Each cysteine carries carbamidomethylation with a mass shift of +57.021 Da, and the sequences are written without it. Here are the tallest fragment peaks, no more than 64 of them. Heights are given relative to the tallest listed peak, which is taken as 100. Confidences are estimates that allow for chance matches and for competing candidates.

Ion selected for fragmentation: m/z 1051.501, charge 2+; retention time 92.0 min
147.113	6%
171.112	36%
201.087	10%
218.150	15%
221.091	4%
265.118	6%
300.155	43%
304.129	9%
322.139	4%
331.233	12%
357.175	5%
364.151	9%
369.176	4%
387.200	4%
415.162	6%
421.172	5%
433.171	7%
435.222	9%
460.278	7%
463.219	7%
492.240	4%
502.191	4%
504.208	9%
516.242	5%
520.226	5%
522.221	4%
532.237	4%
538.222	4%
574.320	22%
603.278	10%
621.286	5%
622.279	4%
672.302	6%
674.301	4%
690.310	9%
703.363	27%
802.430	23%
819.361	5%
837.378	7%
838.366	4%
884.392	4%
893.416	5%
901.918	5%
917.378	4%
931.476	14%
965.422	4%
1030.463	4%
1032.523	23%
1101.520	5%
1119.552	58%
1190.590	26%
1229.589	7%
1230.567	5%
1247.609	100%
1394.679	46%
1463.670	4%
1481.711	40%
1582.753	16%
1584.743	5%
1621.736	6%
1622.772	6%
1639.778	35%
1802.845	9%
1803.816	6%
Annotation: y1 147.11; y2 218.15; y3 331.23; y4 460.28; y5 574.32; y6 703.36; y7 802.43; y8 931.48; y9 1032.52; y10 1119.55; y11 1190.59; y12 1247.61; y13 1394.68; y14 1481.71; y15 1582.75; y16 1639.78; y17 1802.85; y17++ 901.92; b2 171.11; b3 300.16; b4 463.22; b6 621.29; y12-H2O 1229.59; y17-NH3++ 893.42; b6-H2O 603.28; b7-H2O 690.31; b8-H2O 837.38; a4 435.22; int. AE 201.09; int. YG 221.09; int. YGT-H2O 304.13; int. YGT 322.14; int. NEL 357.18; int. AEY 364.15; int. AEYG 421.17
Call: VAEYGTSFGASTEVENELAK (99%)
Mods: none | Chemical formula: C91H140N22O35 | Intensity explained: 83% | Source protein: Glutamate-1-semialdehyde 2,1-aminomutase (hemL, A0ABM5LZJ0) | Species: Bacillus atrophaeus | Neutral mass: 2100.987 Da | Order not shown by the fragments: V1-A2

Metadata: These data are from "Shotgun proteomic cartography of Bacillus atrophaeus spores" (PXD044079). The sample material stems from Bacillus atrophaeus ATCC 9372. Proteolysis was carried out with trypsin. Recorded on Q Exactive HF.